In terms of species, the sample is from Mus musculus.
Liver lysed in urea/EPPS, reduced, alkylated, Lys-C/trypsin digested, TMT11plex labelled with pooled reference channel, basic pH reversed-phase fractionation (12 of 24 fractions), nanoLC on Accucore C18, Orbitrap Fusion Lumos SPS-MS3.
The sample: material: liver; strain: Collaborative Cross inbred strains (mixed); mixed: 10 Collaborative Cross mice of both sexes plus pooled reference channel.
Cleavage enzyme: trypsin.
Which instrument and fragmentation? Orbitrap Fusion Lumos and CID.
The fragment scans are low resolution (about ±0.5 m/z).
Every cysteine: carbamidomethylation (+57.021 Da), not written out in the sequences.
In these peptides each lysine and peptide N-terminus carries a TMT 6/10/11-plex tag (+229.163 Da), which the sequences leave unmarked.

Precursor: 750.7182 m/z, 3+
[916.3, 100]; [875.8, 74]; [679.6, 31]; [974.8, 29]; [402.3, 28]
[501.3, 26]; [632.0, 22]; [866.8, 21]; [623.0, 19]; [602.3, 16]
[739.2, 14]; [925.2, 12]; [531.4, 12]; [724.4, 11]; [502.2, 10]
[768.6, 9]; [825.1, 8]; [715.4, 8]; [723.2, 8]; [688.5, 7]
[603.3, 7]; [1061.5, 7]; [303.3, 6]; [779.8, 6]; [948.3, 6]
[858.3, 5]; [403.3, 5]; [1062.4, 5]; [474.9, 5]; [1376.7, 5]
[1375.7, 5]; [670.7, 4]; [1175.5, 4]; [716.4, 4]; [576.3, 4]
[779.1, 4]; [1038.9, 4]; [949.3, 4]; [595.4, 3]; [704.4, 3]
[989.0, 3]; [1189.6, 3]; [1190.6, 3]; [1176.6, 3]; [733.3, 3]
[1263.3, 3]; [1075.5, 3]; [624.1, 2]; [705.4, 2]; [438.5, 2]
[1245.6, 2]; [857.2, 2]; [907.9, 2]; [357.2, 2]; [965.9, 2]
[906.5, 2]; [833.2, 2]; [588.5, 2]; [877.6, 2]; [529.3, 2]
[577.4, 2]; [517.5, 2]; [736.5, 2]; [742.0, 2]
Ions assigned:
y2: 303.3
y3: 402.3
y4: 501.3
y5: 602.3
y6: 715.4
y7^2: 438.5
y9: 1075.5
y10: 1189.6
y10^2: 595.4
b3: 576.3
b4: 704.4
b6: 948.3
b7: 1061.5
b7^2: 531.4
b8: 1175.5
b9^2: 632.0
b10: 1375.7
b10^2: 688.5
b11^2: 768.6
b12^2: 825.1
b13^2: 875.8
b14^2: 925.2
b15^2: 974.8
b9-H2O^2: 623.0
b10-H2O^2: 679.6
b14-H2O^2: 916.3
b13-H2O^2 or b13-NH3^2: 866.8
y3 13C: 403.3
y4 13C: 502.2
b3 13C: 577.4
y5 13C: 603.3
y6 13C: 716.4
b6 13C: 949.3
b7 13C: 1062.4
b8 13C: 1176.6
b10 13C: 1376.7
Best hit: CSVQEDINSLCLTVVQR
Match confidence: firm
Chemical formula: C90[13C]4H161N26[15N]O32S2
Monoisotopic mass: 2249.1347 Da
Matched intensity: 84%
Bonds covered: 12 of 16
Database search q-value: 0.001
Organism: Mus musculus
Precursor neutral mass: 2249.133 Da
Cleavage: one end was not made by the enzyme
Stretches of unproven order: C1-V3, E5-D6, Q16-R17